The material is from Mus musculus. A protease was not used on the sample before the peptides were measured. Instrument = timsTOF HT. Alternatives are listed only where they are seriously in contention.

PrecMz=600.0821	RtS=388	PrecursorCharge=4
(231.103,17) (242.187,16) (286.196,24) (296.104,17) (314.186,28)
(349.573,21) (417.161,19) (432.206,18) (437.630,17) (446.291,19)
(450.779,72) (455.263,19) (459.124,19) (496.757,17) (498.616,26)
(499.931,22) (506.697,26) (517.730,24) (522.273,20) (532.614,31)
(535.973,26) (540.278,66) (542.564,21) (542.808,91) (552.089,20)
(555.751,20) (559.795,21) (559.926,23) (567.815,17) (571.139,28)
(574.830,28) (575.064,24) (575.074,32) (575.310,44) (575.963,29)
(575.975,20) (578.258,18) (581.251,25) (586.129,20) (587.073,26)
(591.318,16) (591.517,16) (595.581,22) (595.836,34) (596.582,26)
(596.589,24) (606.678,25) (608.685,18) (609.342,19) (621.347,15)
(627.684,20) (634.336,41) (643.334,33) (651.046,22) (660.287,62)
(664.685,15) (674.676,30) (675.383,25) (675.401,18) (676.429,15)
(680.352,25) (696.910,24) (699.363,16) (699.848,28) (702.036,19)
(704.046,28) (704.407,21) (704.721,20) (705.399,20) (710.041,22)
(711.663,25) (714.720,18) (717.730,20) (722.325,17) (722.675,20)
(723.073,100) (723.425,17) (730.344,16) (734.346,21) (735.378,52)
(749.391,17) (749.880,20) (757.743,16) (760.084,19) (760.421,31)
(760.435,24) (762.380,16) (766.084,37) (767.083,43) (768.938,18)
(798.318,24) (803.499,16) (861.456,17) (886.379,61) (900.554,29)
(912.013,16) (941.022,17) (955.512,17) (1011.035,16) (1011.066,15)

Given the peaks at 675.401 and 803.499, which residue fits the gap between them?
The residue mass of lysine (K) is 128.095, which matches the gap of 128.098.

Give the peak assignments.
{"y4": 446.291, "y6": 675.401, "y7": 803.499, "y8": 900.554, "y8(2+)": 450.779, "y12(2+)": 704.407, "y13(2+)": 768.938, "y16(2+)": 912.013, "y17(3+)": 651.046, "y19(3+)": 723.073, "y20(3+)": 766.084, "b10(2+)": 559.795, "b13(2+)": 749.391, "b13(3+)": 499.931, "b18(3+)": 680.352, "y2-H2O": 242.187, "y13-NH3(2+)": 760.421, "b18-H2O(2+)": 1011.035, "precursor-H2O(4+)": 595.581, "int SEKS": 432.206, "int PKTQ": 455.263, "precursor-H2O(4+) 13C": 595.836}

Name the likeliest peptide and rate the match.
TESEKSAKEKELHPKTQSVLK
Assignment confidence: 99%

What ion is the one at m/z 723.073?
The peak at m/z 723.073 comes from y19(3+), that is, the last 19 residues (SEKSAKEKELHPKTQSVLK), charge 3+.

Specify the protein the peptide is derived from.
NADH dehydrogenase [ubiquinone] flavoprotein 3, mitochondrial (Ndufv3, Q8BK30), residues 37 to 57.

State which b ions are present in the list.
b10, b13 and b18.

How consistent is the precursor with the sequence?
m/z (calc) = 600.0801; error = +3.4 ppm.